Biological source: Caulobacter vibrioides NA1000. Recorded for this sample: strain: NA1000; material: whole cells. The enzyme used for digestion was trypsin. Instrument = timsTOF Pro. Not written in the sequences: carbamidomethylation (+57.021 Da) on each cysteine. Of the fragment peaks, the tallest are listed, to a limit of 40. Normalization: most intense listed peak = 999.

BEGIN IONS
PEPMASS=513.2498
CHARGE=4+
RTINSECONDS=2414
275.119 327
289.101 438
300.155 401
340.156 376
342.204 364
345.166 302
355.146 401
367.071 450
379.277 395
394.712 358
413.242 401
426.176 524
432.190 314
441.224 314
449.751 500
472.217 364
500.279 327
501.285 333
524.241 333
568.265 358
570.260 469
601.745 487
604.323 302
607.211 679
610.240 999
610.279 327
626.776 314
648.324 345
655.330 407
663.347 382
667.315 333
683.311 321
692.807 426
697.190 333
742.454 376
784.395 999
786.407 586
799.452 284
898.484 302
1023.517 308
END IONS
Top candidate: SHPCQIMADILTIEEHR (0.90)
Mods: only the fixed ones | Calculated monoisotopic mass: 2048.9772 Da | Share of listed intensity explained: 28% | Protein match: Ornithine carbamoyltransferase (argF, Q9A653) | Location: 136-152 | Taxon: Caulobacter vibrioides | Order taken from the database: S1-Q5, I6-L11, T12-I13, E15-R17
Ions assigned: 441.224: y(3), 570.260: y(4), 784.395: y(6), 610.240: b(5), 655.330: y(11)-H2O(2+), 568.265: b(10)-H2O(2+), 300.155: ADI internal, 342.204: DIL internal, 413.242: ADIL internal